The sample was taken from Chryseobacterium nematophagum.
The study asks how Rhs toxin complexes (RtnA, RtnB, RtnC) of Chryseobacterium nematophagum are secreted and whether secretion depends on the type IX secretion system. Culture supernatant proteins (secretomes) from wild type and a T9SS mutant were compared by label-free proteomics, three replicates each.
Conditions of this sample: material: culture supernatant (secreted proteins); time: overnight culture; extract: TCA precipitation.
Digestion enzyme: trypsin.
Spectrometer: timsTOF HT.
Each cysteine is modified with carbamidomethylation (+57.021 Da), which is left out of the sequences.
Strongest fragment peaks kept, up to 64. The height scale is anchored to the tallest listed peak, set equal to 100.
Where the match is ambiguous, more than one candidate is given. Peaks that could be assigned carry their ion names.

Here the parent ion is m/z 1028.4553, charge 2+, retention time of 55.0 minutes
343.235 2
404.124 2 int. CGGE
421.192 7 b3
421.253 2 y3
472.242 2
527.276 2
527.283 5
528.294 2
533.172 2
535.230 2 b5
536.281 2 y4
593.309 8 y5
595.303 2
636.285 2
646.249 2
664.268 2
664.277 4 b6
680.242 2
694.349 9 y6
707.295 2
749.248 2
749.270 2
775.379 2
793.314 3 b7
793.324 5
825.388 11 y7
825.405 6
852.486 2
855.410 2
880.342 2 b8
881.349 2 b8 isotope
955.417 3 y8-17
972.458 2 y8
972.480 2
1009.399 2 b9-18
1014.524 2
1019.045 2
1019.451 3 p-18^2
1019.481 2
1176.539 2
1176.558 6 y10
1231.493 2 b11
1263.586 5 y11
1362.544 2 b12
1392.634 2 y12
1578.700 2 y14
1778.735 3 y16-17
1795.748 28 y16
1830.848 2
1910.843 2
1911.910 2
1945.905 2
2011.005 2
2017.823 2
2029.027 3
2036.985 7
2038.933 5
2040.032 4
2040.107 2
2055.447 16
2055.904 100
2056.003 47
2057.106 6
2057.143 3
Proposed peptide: FICGGEESFGFMTGDFVR (0.99)
PTMs: only the fixed ones; Molecular formula: C92H130N22O28S2; Calculated mass: 2054.8866 Da; Mass error: +4.6 ppm; Matched intensity: 30%; Bonds covered: 13 of 17; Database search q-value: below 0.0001; Precursor neutral mass: 2054.896 Da